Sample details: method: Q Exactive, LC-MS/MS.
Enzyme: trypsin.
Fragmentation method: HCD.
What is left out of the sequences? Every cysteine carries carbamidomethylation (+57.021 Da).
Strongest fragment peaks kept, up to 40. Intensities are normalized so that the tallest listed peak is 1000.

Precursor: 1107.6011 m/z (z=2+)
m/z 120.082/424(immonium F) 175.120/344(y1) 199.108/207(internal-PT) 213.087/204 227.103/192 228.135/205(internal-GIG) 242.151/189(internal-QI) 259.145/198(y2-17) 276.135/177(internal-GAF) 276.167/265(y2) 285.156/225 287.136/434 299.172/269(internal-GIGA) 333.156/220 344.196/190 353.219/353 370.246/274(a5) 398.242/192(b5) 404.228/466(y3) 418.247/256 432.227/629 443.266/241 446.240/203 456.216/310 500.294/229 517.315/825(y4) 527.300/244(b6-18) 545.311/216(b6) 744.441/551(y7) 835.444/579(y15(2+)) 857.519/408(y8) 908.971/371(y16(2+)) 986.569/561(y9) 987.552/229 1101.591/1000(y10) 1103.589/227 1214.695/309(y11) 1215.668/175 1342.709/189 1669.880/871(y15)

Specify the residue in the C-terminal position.
Arginine, symbol R.

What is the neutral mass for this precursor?
Applying (m/z − 1.00728) × 2 yields 2213.188 Da.

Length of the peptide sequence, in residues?
21 amino acid residues.

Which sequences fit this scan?
VGIGAFPTEQIN(+0.98)EIGGLLQTR (confidence 99%)